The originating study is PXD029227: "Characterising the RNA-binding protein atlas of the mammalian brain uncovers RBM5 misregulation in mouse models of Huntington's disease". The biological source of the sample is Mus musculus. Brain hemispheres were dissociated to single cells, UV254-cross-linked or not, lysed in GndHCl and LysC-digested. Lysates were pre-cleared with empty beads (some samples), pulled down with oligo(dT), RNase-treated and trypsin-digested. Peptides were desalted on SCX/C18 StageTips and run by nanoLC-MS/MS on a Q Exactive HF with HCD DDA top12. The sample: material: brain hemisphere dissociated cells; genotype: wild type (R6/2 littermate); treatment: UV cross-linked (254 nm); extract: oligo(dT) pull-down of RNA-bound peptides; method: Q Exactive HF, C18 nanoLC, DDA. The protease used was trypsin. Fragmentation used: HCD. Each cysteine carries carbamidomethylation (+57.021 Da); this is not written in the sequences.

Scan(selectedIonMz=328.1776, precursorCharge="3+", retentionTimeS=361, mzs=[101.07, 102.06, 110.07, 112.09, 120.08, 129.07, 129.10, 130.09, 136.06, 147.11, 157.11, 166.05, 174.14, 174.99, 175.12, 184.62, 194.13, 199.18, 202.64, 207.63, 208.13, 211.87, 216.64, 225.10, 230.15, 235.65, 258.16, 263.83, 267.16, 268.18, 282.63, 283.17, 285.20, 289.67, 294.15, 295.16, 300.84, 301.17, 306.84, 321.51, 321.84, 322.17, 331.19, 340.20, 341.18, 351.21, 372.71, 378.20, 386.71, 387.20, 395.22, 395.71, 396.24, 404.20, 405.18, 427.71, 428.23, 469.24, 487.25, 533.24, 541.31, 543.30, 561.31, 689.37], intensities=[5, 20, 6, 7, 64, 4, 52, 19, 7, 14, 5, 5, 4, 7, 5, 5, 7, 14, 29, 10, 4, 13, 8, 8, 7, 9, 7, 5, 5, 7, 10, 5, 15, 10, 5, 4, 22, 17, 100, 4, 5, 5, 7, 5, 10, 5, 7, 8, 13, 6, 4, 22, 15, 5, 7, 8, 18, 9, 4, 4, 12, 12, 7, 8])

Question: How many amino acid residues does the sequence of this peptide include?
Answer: The peptide is 7 residues long.

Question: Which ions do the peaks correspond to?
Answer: [(147.11, "y1"), (294.15, "y2"), (285.20, "b2"), (216.64, "b3++"), (561.31, "b4"), (689.37, "b5"), (129.10, "y1-H2O"), (130.09, "y1-NH3"), (230.15, "y2-CH4SO"), (404.20, "y3-H2O"), (405.18, "y3-NH3"), (487.25, "y4-CH4SO"), (533.24, "y4-H2O"), (268.18, "b2-NH3"), (207.63, "b3-H2O++"), (208.13, "b3-NH3++"), (543.30, "b4-H2O"), (306.84, "parent-CH4SO+++"), (322.17, "parent-H2O+++"), (101.07, "imm(Q)"), (102.06, "imm(E)"), (112.09, "imm(R-NH3)"), (120.08, "imm(F)")]

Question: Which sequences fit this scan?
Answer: RKFEQM(ox)K 99%

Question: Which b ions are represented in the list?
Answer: b2, b3, b4 and b5.

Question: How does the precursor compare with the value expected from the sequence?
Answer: m/z (calc) = 328.1761; error = +4.5 ppm.